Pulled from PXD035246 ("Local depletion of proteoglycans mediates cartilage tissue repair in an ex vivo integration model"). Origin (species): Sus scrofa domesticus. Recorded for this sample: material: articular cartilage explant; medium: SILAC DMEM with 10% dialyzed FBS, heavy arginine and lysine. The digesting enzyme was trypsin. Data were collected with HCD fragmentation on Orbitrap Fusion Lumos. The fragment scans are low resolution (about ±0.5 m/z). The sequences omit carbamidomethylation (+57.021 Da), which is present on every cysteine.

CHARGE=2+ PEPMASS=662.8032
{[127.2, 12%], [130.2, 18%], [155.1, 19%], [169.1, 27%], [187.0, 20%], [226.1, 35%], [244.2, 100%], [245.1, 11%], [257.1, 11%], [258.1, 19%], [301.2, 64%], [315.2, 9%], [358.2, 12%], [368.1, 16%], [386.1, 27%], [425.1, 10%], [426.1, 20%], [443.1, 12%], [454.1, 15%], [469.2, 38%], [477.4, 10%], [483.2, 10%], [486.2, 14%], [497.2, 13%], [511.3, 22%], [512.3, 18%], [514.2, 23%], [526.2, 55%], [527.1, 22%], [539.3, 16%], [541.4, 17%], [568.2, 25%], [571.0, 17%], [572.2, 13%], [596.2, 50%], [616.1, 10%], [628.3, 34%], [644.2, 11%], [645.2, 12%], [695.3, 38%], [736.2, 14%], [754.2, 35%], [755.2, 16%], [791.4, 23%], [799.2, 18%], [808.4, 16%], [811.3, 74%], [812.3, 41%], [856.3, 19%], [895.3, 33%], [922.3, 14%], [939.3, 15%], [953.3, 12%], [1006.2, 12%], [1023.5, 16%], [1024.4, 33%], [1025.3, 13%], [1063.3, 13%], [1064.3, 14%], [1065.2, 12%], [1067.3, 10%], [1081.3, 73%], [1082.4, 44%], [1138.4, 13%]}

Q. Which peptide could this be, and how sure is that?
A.
* GEAGAQGPMGPAGPAG (confidence 0.99)

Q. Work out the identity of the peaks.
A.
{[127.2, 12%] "n/a", [130.2, 18%] "n/a", [155.1, 19%] "n/a", [169.1, 27%] "b2-H2O", [187.0, 20%] "b2", [226.1, 35%] "y3-H2O", [244.2, 100%] "y3", [245.1, 11%] "n/a", [257.1, 11%] "n/a", [258.1, 19%] "b3", [301.2, 64%] "y4", [315.2, 9%] "b4", [358.2, 12%] "a5", [368.1, 16%] "b5-H2O", [386.1, 27%] "b5", [425.1, 10%] "n/a", [426.1, 20%] "n/a", [443.1, 12%] "n/a", [454.1, 15%] "n/a", [469.2, 38%] "y6", [477.4, 10%] "n/a", [483.2, 10%] "n/a", [486.2, 14%] "a6", [497.2, 13%] "b6-NH3", [511.3, 22%] "n/a", [512.3, 18%] "n/a", [514.2, 23%] "b6", [526.2, 55%] "y7", [527.1, 22%] "y7 13C", [539.3, 16%] "n/a", [541.4, 17%] "n/a", [568.2, 25%] "n/a", [571.0, 17%] "n/a", [572.2, 13%] "n/a", [596.2, 50%] "n/a", [616.1, 10%] "n/a", [628.3, 34%] "n/a", [644.2, 11%] "n/a", [645.2, 12%] "n/a", [695.3, 38%] "n/a", [736.2, 14%] "n/a", [754.2, 35%] "y9", [755.2, 16%] "y9 13C", [791.4, 23%] "n/a", [799.2, 18%] "b9", [808.4, 16%] "n/a", [811.3, 74%] "y10", [812.3, 41%] "y10 13C", [856.3, 19%] "b10", [895.3, 33%] "n/a", [922.3, 14%] "n/a", [939.3, 15%] "y11", [953.3, 12%] "b11", [1006.2, 12%] "n/a", [1023.5, 16%] "n/a", [1024.4, 33%] "b12", [1025.3, 13%] "b12 13C", [1063.3, 13%] "n/a", [1064.3, 14%] "n/a", [1065.2, 12%] "n/a", [1067.3, 10%] "n/a", [1081.3, 73%] "b13", [1082.4, 44%] "b13 13C", [1138.4, 13%] "y14"}

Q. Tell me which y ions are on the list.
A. y3, y4, y6, y7, y9, y10, y11 and y14.